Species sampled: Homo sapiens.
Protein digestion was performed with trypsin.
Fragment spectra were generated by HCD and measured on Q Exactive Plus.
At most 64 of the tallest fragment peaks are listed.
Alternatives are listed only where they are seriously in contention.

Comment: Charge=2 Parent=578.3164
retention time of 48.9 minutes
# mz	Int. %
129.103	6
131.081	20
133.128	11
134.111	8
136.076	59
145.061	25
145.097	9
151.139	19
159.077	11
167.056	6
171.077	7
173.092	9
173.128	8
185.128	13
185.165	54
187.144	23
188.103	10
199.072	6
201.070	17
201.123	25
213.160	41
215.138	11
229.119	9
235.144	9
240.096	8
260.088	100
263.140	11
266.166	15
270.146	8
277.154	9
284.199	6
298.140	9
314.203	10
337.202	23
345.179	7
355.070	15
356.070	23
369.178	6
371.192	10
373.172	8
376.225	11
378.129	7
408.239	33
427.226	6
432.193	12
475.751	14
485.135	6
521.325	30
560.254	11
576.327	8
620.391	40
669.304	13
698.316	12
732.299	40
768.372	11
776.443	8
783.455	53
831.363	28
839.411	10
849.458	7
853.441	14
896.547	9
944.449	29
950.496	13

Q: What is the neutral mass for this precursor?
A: The m/z less the proton mass (1.00728), all multiplied by 2, is 1154.618 Da.

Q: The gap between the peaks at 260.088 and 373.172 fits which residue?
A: gap=113.084; residue=leucine or isoleucine (L/I); residue mass=113.084

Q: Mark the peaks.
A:
151.139  y1
266.166  y2
337.202  y3
408.239  y4
521.325  y5
620.391  y6
783.455  y7
896.547  y8
145.061  b2
260.088  b3
373.172  b4
133.128  y1-H2O
134.111  y1-NH3
345.179  a4
284.199  internal VLA
371.192  internal LAAD
376.225  internal LYV
136.076  Y immonium

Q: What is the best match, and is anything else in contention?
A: SGDLYVLAADK[Label:2H(4)]
How sure: 99%
Alternative assignments: none found